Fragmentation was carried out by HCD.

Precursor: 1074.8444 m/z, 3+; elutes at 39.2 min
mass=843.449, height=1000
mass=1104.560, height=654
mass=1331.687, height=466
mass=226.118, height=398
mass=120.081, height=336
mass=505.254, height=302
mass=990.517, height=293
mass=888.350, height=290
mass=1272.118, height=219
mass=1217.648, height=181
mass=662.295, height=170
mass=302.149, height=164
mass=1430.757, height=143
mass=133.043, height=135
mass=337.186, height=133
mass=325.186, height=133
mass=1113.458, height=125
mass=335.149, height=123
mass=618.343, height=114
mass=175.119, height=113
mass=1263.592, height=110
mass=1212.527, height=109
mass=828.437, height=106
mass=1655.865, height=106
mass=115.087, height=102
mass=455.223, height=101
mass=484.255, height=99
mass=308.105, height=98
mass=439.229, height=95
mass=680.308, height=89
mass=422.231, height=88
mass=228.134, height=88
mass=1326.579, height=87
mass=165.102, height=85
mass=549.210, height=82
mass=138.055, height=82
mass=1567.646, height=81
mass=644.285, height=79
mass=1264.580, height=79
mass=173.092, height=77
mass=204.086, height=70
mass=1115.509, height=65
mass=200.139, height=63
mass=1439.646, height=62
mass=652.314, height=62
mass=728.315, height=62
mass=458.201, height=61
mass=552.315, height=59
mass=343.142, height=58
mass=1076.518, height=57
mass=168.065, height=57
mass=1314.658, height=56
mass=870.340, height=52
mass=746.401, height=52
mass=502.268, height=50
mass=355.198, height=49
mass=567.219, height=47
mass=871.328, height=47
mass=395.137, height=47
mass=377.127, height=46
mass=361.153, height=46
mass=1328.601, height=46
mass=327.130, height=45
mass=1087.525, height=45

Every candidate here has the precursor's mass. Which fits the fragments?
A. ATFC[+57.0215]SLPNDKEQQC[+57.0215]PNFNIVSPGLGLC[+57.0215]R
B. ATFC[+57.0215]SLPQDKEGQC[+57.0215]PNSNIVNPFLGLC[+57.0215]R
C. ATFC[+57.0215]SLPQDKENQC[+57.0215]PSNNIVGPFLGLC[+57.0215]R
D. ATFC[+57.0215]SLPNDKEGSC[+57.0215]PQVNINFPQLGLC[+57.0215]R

D.

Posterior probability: 99%
Peak annotations: imm. F (120.081), imm. C(cam) (133.043), b2 (173.092), y1 (175.119), int(QV-CO) (200.139), int(PQ) (226.118), int(QV) (228.134), b3-H2O (302.149), int(FC[+57.0215]) (308.105), int(LPN) (325.186), int(PND) (327.130), y2 (335.149), int(C[+57.0215]SL-H2O) (343.142), int(C[+57.0215]SL) (361.153), int(FC[+57.0215]S-H2O) (377.127), int(FC[+57.0215]S) (395.137), y7^2 (422.231), int(PQVN) (439.229), int(PNDK) (455.223), y4 (505.254), b5-H2O (549.210), int(PQVNI) (552.315), b5 (567.219), y5 (618.343), a6 (652.314), b6-H2O (662.295), b6 (680.308), y6 (746.401), y14^2 (828.437), y7 (843.449), y8 (990.517), y9-NH3 (1087.525), y9 (1104.560), y10 (1217.648), y22^2 (1272.118), y11-NH3 (1314.658), y11 (1331.687), y12 (1430.757), b14 (1567.646), y14 (1655.865)